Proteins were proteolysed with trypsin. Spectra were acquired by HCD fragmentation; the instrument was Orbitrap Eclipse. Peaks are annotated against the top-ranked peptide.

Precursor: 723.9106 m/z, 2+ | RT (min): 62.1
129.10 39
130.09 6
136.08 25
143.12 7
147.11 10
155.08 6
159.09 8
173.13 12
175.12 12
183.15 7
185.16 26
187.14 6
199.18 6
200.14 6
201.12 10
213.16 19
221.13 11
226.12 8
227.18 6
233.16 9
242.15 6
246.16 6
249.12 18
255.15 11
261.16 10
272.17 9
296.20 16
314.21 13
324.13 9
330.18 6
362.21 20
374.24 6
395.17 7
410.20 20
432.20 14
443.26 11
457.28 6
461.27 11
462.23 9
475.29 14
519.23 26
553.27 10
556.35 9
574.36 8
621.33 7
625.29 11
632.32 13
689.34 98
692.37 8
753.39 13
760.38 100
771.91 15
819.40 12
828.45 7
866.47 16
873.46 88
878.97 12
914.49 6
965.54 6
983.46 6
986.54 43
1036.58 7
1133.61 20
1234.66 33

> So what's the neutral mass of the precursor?
Computed: 1445.807 Da. Method: (m/z − 1.00728) × 2.

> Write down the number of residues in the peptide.
13 residues long.

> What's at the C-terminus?
R, that is, arginine.

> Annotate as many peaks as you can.
175.12 is y(1) +R, 272.17 is y(2) +P, 432.20 is y(3) +C[Carbamidomethyl], 519.23 is y(4) +S, 632.32 is y(5) +I, 689.34 is y(6) +G, 760.38 is y(7) +A, 873.46 is y(8) +L, 986.54 is y(9) +L, 1133.61 is y(10) +F, 1234.66 is y(11) +T, 213.16 is b(2) +LV, 314.21 is b(3) +T, 461.27 is b(4) +F, 574.36 is b(5) +L, 255.15 is y(2)-NH3, 296.20 is b(3)-H2O, 443.26 is b(4)-H2O, 556.35 is b(5)-H2O, 185.16 is a(2), 173.13 is int(VT-CO), 199.18 is int(LL-CO), 201.12 is int(VT), 221.13 is int(TF-CO), 227.18 is int(LL), 233.16 is int(FL-CO), 242.15 is int(LAG), 249.12 is int(TF), 261.16 is int(FL), 362.21 is int(TFL), 374.24 is int(FLL), 475.29 is int(TFLL)

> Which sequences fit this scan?
LVTFLLAGISC[Carbamidomethyl]PR - 0.99